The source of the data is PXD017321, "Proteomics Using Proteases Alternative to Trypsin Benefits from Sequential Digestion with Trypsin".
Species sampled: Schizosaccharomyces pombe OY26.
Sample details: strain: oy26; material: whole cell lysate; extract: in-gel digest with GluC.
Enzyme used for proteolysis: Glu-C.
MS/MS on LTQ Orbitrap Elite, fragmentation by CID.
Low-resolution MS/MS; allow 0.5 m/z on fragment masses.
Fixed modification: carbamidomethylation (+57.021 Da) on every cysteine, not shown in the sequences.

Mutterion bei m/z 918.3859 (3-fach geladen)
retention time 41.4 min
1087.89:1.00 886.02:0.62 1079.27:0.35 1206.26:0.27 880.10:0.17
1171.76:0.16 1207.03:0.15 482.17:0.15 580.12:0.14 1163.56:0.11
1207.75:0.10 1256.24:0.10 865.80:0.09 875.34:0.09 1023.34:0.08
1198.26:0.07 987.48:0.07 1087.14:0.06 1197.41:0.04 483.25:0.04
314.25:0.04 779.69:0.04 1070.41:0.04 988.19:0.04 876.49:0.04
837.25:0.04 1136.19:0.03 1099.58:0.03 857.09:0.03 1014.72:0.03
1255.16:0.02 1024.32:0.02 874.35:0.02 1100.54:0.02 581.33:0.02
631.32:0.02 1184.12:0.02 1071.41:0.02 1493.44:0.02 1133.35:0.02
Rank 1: NKSGASTNDEKKPAEGDEDAEPAS(ph)PE - good
Modifications: phosphorylation on S24 | Formula: C107H170N31O52P | Calculated monoisotopic mass: 2752.1349 Da | Precursor error: +0.4 ppm | Matched intensity: 74% | Organism: Schizosaccharomyces pombe | Precursor neutral mass: 2752.136 Da
Peak assignments: 1087.89 b21(2+) | 886.02 precursor-H3PO4(3+) | 1079.27 b21-NH3(2+) | 1206.26 b24-H3PO4(2+) | 1171.76 b23(2+) | 482.17 y5-H3PO4 | 580.12 y5 | 1163.56 y23-H3PO4(2+) | 1256.24 y24(2+) | 865.80 b17(2+) | 875.34 b9 or y16(2+) | 314.25 y3-H3PO4 | 779.69 b15(2+) | 1136.19 b22(2+) | 1099.58 y21-H3PO4(2+) | 1184.12 y22(2+) | 1493.44 y14